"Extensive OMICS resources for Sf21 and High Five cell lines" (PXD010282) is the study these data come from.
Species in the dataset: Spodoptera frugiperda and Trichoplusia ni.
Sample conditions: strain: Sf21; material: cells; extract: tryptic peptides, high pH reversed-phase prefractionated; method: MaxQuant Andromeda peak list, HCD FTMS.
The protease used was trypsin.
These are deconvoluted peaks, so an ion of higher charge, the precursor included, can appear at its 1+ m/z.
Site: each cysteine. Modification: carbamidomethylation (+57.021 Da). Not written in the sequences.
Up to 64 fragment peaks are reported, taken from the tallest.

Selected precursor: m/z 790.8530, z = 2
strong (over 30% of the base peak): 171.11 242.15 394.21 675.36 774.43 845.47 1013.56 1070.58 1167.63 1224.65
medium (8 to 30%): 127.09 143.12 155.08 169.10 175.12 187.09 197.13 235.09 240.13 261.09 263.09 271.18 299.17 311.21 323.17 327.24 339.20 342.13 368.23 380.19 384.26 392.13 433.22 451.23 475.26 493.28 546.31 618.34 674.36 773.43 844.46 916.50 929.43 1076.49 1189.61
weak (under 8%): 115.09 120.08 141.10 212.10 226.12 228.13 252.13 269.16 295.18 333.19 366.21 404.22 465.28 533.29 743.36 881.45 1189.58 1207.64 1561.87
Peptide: MMEIFGETGHLCR
Probability correct: 0.90
Close rivals: none
Modified residues: only the fixed ones
Molecular formula: C66H105N19O20S3
Monoisotopic mass: 1579.6945 Da
Matched intensity: 11%
Backbone bonds with an ion: 6 of 12
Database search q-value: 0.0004
Order taken from the database: G6-E7, T8-C12
Ion assignments: 175.12 = y1 +R, 743.36 = y6, 929.43 = y8 +GE, 1076.49 = y9 +F, 1189.58 = y10 +I, 263.09 = b2 +MM, 392.13 = b3 +E, 235.09 = a2, 120.08 = immonium F